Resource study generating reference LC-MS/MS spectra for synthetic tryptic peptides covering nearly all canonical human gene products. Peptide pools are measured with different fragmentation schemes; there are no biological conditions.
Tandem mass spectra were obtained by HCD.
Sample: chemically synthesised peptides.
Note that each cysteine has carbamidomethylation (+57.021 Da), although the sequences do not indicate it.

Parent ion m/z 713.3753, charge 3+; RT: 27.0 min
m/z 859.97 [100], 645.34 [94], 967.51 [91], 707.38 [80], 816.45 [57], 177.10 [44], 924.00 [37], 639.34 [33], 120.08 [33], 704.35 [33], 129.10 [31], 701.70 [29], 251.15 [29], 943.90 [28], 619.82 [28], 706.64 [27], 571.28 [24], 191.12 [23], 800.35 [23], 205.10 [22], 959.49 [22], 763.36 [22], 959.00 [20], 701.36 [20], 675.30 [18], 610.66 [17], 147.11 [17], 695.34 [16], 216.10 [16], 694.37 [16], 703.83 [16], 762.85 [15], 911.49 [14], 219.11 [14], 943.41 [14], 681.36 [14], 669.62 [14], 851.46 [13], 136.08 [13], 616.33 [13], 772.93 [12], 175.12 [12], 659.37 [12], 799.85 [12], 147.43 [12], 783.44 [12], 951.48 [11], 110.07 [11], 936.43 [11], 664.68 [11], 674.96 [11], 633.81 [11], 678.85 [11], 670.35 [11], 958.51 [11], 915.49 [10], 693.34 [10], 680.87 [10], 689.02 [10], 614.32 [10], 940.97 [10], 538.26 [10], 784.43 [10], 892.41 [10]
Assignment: GFSQSSNLRIHQLVHTGEK
Est. probability: 99%
Next best: none
Mods: none
Elemental formula: C92H148N30O29
Theoretical neutral mass: 2137.1028 Da
Precursor mass error: +0.6 ppm
Bond coverage: 12 of 18
Order taken from the database: N7-L8, R9-H11, H15-E18
Peak annotations:
m/z 859.97 [100] [y15(2+)], 645.34 [94] [y17(3+)], 967.51 [91] [y17(2+)], 707.38 [80] [precursor-18(3+)], 816.45 [57] [y14(2+)], 177.10 [44] [a2], 924.00 [37] [y16(2+)], 639.34 [33] [unknown], 120.08 [33] [imm F], 704.35 [33] [unknown], 129.10 [31] [y1-18], 701.70 [29] [unknown], 251.15 [29] [int IH], 943.90 [28] [unknown], 619.82 [28] [unknown], 706.64 [27] [unknown], 571.28 [24] [y5], 191.12 [23] [unknown], 800.35 [23] [unknown], 205.10 [22] [b2], 959.49 [22] [unknown], 763.36 [22] [unknown], 959.00 [20] [y17-17(2+)], 701.36 [20] [unknown], 675.30 [18] [unknown], 610.66 [17] [unknown], 147.11 [17] [y1], 695.34 [16] [unknown], 216.10 [16] [int SQ], 694.37 [16] [y18(3+)], 703.83 [16] [unknown], 762.85 [15] [unknown], 911.49 [14] [y8], 219.11 [14] [unknown], 943.41 [14] [unknown], 681.36 [14] [unknown], 669.62 [14] [unknown], 851.46 [13] [y15-17(2+)], 136.08 [13] [unknown], 616.33 [13] [y16(3+)], 772.93 [12] [y13(2+)], 175.12 [12] [unknown], 659.37 [12] [y11(2+)], 799.85 [12] [unknown], 147.43 [12] [unknown], 783.44 [12] [y7], 951.48 [11] [unknown], 110.07 [11] [imm H], 936.43 [11] [unknown], 664.68 [11] [unknown], 674.96 [11] [unknown], 633.81 [11] [unknown], 678.85 [11] [unknown], 670.35 [11] [y6], 958.51 [11] [y17-18(2+)], 915.49 [10] [y16-17(2+)], 693.34 [10] [unknown], 680.87 [10] [unknown], 689.02 [10] [unknown], 614.32 [10] [b11(2+)], 940.97 [10] [unknown], 538.26 [10] [unknown], 784.43 [10] [unknown], 892.41 [10] [unknown]